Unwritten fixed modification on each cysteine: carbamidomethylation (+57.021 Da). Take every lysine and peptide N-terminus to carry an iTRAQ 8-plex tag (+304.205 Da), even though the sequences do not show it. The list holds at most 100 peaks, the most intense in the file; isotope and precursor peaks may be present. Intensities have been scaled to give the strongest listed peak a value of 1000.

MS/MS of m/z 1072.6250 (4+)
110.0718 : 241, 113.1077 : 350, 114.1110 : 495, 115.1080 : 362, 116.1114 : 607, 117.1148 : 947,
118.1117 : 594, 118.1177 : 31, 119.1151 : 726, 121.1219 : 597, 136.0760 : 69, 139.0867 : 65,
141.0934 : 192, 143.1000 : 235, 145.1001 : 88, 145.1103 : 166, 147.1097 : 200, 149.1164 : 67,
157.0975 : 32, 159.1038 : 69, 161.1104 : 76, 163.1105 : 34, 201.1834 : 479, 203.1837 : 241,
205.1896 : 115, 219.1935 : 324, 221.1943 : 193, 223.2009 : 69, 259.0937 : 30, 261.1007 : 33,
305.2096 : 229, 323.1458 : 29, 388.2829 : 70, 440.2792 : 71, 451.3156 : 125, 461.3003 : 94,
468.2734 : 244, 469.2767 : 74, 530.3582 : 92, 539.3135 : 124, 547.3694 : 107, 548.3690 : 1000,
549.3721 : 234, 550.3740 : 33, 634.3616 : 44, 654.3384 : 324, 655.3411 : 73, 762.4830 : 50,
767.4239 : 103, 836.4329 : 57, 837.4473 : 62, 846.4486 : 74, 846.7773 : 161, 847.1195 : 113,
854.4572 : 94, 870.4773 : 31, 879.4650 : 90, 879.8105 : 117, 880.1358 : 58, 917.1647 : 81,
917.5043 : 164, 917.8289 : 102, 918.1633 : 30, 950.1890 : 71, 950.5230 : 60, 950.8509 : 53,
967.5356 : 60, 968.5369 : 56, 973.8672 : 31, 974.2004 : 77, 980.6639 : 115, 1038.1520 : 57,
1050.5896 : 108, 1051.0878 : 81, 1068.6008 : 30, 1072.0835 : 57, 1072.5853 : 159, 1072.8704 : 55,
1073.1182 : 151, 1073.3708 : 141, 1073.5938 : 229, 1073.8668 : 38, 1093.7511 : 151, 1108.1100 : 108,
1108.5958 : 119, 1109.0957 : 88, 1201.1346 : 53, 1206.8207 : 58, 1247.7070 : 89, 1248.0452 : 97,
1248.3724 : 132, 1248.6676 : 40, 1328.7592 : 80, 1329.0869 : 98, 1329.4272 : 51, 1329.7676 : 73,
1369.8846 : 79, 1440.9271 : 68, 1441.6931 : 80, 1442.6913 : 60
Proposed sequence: YADLSLTEEDLIKNGQHVLVAYILKPK [very strong, 99%]
Modifications: only the fixed ones
Molecular formula: C169[13C]28H324N46[15N]4O54
Calculated mass: 4286.4965 Da
Mass error: -6.0 ppm
Backbone bonds with an ion: 16 of 26
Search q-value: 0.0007
Source protein: ribulose-bisphosphate carboxylase (rbcL, U3NHZ5)
Order not fixed by the main ion series: E8-D10, L11-K13, N14-V20
Peak annotations:
451.3156 y1
548.3690 y2
980.6639 y3
1093.7511 y4
547.3694 y4++
1206.8207 y5
1369.8846 y6
1440.9271 y7
468.2734 b1
539.3135 b2
654.3384 b3
767.4239 b4
854.4572 b5
967.5356 b6
1068.6008 b7
1441.6931 b10
1050.5896 b13++
530.3582 y2-H2O
836.4329 b5-H2O
440.2792 a1
323.1458 internal-GQH
110.0718 Imm-H
136.0760 Imm-Y
305.2096 cleaved tag
113.1077 tag reporter
114.1110 tag reporter
115.1080 tag reporter
116.1114 tag reporter
117.1148 tag reporter
118.1117 tag reporter
118.1177 tag reporter
119.1151 tag reporter
121.1219 tag reporter
469.2767 b1 iso1
549.3721 y2 iso1
550.3740 y2 iso2
655.3411 b3 iso1
968.5369 b6 iso1
1051.0878 b13++ iso1
1442.6913 b10 iso1

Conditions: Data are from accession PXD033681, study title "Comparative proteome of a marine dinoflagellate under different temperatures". The sample comes from Prorocentrum donghaiense. The study asks how temperature changes the proteome of the marine dinoflagellate Prorocentrum donghaiense. Cultures were acclimated semi-continuously at 19, 22, 25 and 28 °C, and two biological replicates per temperature were combined in one iTRAQ 8-plex set that was fractionated before LC-MS/MS. Sample conditions: material: cells; medium: K medium in filtered seawater (30 psu); itraq mix: 19, 22, 25 and 28 °C, two biological replicates each. The digest was prepared with trypsin. The fragmentation method was HCD, and the measurements were made on Q Exactive.